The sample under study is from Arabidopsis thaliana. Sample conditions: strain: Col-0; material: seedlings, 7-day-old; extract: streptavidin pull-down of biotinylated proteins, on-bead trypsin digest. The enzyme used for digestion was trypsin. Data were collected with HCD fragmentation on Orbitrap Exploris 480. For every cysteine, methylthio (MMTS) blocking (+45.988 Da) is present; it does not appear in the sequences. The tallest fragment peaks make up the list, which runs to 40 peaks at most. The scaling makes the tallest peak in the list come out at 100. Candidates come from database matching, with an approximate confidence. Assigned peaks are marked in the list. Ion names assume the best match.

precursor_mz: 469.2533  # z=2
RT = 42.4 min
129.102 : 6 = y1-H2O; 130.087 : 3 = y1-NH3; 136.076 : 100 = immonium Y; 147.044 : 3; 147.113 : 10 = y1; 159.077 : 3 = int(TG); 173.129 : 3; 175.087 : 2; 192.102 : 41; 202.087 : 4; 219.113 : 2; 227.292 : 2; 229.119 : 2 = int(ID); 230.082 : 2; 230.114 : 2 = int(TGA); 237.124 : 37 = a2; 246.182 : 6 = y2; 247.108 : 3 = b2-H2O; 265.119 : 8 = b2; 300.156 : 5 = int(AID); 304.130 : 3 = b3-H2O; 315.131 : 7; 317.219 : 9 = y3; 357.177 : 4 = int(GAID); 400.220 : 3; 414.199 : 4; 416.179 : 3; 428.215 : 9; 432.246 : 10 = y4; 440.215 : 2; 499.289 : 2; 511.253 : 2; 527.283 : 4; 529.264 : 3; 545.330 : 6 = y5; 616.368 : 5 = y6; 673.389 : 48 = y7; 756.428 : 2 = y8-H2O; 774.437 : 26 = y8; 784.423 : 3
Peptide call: YTGAIDAVK
P(correct): 99%
Calculated mass: 936.4916 Da; Matched intensity: 75%; Bond coverage: 8 of 8; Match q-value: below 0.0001; Residues whose order the peaks leave open: none